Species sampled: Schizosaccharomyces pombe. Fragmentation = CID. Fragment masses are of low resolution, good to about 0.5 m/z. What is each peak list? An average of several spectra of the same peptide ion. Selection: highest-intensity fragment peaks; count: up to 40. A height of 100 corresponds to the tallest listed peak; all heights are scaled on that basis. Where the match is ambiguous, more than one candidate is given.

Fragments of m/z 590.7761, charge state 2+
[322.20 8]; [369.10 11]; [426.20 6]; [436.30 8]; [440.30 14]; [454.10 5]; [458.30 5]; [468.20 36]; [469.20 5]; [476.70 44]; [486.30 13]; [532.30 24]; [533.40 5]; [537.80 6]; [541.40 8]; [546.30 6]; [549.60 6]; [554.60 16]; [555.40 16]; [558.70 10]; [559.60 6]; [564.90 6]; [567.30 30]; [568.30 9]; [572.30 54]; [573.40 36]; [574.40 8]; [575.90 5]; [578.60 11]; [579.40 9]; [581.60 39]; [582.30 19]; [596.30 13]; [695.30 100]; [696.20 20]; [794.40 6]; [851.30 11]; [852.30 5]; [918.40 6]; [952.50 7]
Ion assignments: y2 +M[+15.9949]R 322.20 | y3 +N 436.30 | y4 +C[+57.0215] 596.30 | y5 +V 695.30 | y6 +V 794.40 | y7 +G 851.30 | y7^2 426.20 | y8 +T 952.50 | y8^2 476.70 | b5 486.30 | b4-H2O 369.10 | b6-H2O 567.30 | a5 458.30 | precursor-H2O^2 581.60 | b6-H2O+i 568.30 | y5+i 696.20 | y7+i 852.30
Candidates, best first:
1) EVTGVVC[+57.0215]NM[+15.9949]R | almost certain, 99%
Backbone bonds with an ion: 7 of 9 | Protein: Eukaryotic translation initiation factor 4E-2 (tif452, O74743)